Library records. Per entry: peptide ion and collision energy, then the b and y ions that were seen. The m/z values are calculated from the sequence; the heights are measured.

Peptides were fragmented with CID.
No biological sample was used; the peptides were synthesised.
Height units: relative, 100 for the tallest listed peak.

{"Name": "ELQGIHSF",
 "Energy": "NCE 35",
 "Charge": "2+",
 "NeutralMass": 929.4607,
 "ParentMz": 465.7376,
 "mass_to_charge": [765.389, 688.341, 678.357, 560.283, 541.298, 503.261, 428.214, 401.216, 390.177, 383.198, 371.193, 344.674, 280.645, 253.118, 243.134, 166.086],
 "abundance": [17, 14, 2, 100, 4, 8, 2, 2, 90, 37, 5, 25, 6, 8, 59, 26],
 "assignment": ["b7", "y6", "b6", "y5", "b5", "y4", "b4", "y7^2", "y3", "b7^2", "b3", "y6^2", "y5^2", "y2", "b2", "y1"]}

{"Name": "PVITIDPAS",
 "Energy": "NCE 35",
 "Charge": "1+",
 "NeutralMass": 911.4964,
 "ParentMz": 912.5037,
 "mass_to_charge": [815.451, 807.461, 716.383, 639.371, 603.298, 524.344, 411.260, 389.167, 310.213, 274.140],
 "abundance": [2, 22, 6, 100, 6, 7, 8, 3, 6, 2],
 "assignment": ["y8", "b8", "y7", "b6", "y6", "b5", "b4", "y4", "b3", "y3"]}

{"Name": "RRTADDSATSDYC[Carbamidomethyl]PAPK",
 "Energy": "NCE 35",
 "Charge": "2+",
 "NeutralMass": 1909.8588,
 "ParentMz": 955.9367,
 "mass_to_charge": [1598.664, 1311.552, 1196.525, 1176.524, 1061.497, 937.408, 882.884, 877.886, 873.417, 850.376, 834.358, 798.839, 750.313, 749.312, 735.349, 715.348, 713.793, 600.321, 588.766, 572.286, 555.250, 519.732, 487.736, 485.294, 412.255, 313.210],
 "abundance": [3, 44, 82, 44, 3, 17, 19, 1, 3, 1, 18, 3, 1, 1, 100, 49, 1, 46, 10, 4, 4, 1, 3, 4, 19, 1],
 "assignment": ["y15", "y12", "y11", "b11", "b10", "y8", "b16^2", "y16^2", "b8", "y7", "b15^2", "b14^2", "b13^2", "y14^2", "y6", "b6", "y13^2", "b5", "b11^2", "y5", "y10^2", "y9^2", "b9^2", "b4", "y4", "b2"]}

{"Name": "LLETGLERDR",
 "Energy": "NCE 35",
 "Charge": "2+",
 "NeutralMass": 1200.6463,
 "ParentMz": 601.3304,
 "mass_to_charge": [1027.542, 975.485, 912.515, 846.443, 756.414, 745.395, 627.371, 575.290, 544.788, 514.287, 488.246, 457.266, 446.247, 423.725, 373.201, 356.218, 344.690, 290.146, 227.175, 175.119],
 "abundance": [100, 3, 7, 5, 4, 4, 2, 5, 12, 3, 16, 3, 9, 80, 7, 5, 2, 6, 11, 16],
 "assignment": ["b9", "y8", "b8", "y7", "b7", "y6", "b6", "y4", "y9^2", "b5", "y8^2", "b4", "y3", "y7^2", "y6^2", "b3", "y5^2", "y2", "b2", "y1"]}